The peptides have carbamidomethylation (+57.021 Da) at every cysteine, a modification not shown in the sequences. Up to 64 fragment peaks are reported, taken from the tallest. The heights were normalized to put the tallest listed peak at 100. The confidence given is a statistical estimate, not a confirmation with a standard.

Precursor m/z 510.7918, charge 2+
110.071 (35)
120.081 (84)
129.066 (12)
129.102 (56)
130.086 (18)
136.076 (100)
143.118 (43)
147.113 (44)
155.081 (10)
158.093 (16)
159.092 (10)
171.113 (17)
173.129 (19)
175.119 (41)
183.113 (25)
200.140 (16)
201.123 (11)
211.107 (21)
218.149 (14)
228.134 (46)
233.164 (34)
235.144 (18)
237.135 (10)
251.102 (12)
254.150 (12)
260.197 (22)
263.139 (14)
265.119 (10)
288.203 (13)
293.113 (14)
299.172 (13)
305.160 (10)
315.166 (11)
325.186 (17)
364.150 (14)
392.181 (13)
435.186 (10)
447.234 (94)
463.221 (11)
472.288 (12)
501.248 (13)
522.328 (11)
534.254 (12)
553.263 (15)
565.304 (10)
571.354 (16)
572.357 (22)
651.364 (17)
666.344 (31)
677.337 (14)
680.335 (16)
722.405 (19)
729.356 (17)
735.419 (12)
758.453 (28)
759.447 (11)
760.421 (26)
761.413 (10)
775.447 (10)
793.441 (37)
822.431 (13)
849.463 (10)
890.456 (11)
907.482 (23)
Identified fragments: y1 (147.113), y2 (260.197), y4 (522.328), y5 (651.364), y6 (722.405), y7 (793.441), y8 (907.482), b2 (228.134), b3 (299.172), y1-H2O (129.102), y1-NH3 (130.086), y8-NH3 (890.456), b2-NH3 (211.107), a2 (200.140), internal AEY (364.150), internal EYV (392.181), internal AAEY (435.186), internal AEYV (463.221), immonium Y (136.076)
Best candidate: LNAAEYVIK (0.99)
Elemental formula: C47H77N11O14
Error: +3.8 ppm
Matched intensity: 36%
Backbone bonds with an ion: 7 of 8
Protein: Succinate--CoA ligase [GDP-forming] subunit beta, mitochondrial (DPMN_121288, A0A9D4GLT5)
Position in protein: 67-75
Observed mass: 1019.569 Da
Order not fixed by the main ion series: Y6-V7

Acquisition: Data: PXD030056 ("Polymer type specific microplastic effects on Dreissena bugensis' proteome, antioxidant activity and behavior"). The sample analysed here came from Dreissena rostriformis bugensis. Experimental condition: material: digestive gland. Enzyme: trypsin. Instrument used: Q Exactive HF-X.